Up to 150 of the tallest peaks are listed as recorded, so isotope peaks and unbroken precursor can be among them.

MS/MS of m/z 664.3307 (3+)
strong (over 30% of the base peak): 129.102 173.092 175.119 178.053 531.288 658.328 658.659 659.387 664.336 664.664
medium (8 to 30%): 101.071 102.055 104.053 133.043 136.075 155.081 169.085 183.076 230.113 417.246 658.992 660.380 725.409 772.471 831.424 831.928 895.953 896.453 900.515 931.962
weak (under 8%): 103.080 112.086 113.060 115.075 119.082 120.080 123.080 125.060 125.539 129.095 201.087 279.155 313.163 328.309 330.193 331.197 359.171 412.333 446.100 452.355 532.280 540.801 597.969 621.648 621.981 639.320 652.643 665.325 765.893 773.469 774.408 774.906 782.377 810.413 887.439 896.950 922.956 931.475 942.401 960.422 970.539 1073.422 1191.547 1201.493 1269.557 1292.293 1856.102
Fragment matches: [(175.12, "y1 +R"), (417.25, "y3 +LE"), (531.29, "y4 +N"), (659.39, "y5 +K"), (330.19, "y5²⁺"), (772.47, "y6 +I"), (900.52, "y7 +Q"), (774.41, "y12²⁺"), (831.42, "y13²⁺ +N"), (895.95, "y14²⁺ +E"), (931.48, "y15²⁺ +A"), (201.09, "b2 +EA"), (960.42, "b8"), (765.89, "y12-NH3²⁺"), (887.44, "y14-NH3²⁺"), (922.96, "y15-NH3²⁺"), (183.08, "b2-H2O"), (782.38, "b7-H2O"), (942.40, "b8-H2O"), (1201.49, "b10-H2O"), (102.06, "a1"), (173.09, "a2"), (658.33, "precursor-H2O³⁺"), (101.07, "imm. Q"), (104.05, "imm. M"), (112.09, "imm. R-NH3"), (133.04, "imm. C(cam)"), (658.66, "precursor-H2O³⁺ M+1"), (658.99, "precursor-H2O³⁺ M+2"), (773.47, "y6 M+1"), (774.91, "y12²⁺ M+1"), (831.93, "y13²⁺ M+1"), (896.45, "y14²⁺ M+1"), (896.95, "y14²⁺ M+2")]
Proposed sequence: EAENSRLC(cam)MQIKNLER, 0.99
Formula: C80H139N27O28S2; Calculated mass: 1989.9724 Da; Mass error: -1.1 ppm; Share of listed intensity explained: 54%; Residues the ladder does not order: S5-C8, L14-E15

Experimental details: Organism(s): Homo sapiens. Ejaculated human spermatozoa proteins fractionated and trypsin-digested; shotgun LC-MS/MS on Q Exactive instruments, with targeted LC-SRM and immunohistochemistry validation. Sample details: material: ejaculated spermatozoa. Enzyme: trypsin. Fragmentation was done with HCD.